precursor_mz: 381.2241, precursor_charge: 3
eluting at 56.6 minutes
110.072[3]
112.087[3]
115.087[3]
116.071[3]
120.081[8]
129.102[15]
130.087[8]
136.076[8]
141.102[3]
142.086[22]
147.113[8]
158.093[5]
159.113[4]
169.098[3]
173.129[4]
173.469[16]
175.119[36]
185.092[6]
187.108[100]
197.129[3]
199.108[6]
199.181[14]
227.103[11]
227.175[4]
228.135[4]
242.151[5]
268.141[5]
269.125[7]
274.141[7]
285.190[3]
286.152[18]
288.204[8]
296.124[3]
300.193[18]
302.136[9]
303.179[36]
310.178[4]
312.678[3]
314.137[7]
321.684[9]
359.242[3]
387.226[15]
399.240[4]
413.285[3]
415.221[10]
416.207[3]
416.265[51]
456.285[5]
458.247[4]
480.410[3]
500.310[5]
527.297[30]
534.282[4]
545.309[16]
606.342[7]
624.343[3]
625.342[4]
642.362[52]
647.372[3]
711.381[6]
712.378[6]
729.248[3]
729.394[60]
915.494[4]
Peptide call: ILK(+58.01)SPEIQR
Chance of being right: 0.75
Neutral mass: 1140.650 Da
Peak assignments:
110.072[3] [unassigned]
112.087[3] [immonium R-NH3]
115.087[3] [unassigned]
116.071[3] [unassigned]
120.081[8] [unassigned]
129.102[15] [unassigned]
130.087[8] [unassigned]
136.076[8] [unassigned]
141.102[3] [unassigned]
142.086[22] [unassigned]
147.113[8] [unassigned]
158.093[5] [y1-NH3+]
159.113[4] [unassigned]
169.098[3] [unassigned]
173.129[4] [unassigned]
173.469[16] [unassigned]
175.119[36] [y1+]
185.092[6] [internal SP]
187.108[100] [unassigned]
197.129[3] [unassigned]
199.108[6] [internal PE-CO]
199.181[14] [a2+]
227.103[11] [internal PE]
227.175[4] [b2+]
228.135[4] [unassigned]
242.151[5] [internal IQ]
268.141[5] [unassigned]
269.125[7] [unassigned]
274.141[7] [internal K(+58.01)S]
285.190[3] [unassigned]
286.152[18] [y2-NH3+]
288.204[8] [unassigned]
296.124[3] [internal SPE-H2O]
300.193[18] [internal LK(+58.01)]
302.136[9] [unassigned]
303.179[36] [y2+]
310.178[4] [unassigned]
312.678[3] [y5-H2O++]
314.137[7] [internal SPE]
321.684[9] [y5++]
359.242[3] [unassigned]
387.226[15] [internal LK(+58.01)S]
399.240[4] [y3-NH3+]
413.285[3] [unassigned]
415.221[10] [unassigned]
416.207[3] [unassigned]
416.265[51] [y3+]
456.285[5] [unassigned]
458.247[4] [y7++]
480.410[3] [unassigned]
500.310[5] [b4+]
527.297[30] [y4-H2O+]
534.282[4] [unassigned]
545.309[16] [y4+]
606.342[7] [unassigned]
624.343[3] [y5-H2O+]
625.342[4] [y5-NH3+]
642.362[52] [y5+]
647.372[3] [unassigned]
711.381[6] [y6-H2O+]
712.378[6] [unassigned]
729.248[3] [unassigned]
729.394[60] [y6+]
915.494[4] [y7+]

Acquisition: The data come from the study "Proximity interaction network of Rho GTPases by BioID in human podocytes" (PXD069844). Sample from Homo sapiens. Experimental condition: material: immortalized podocytes, streptavidin pulldown; treatment: BioID bait Cdc42; genotype: wild type. The protein sample was treated with trypsin for digestion. MS used: Orbitrap Fusion.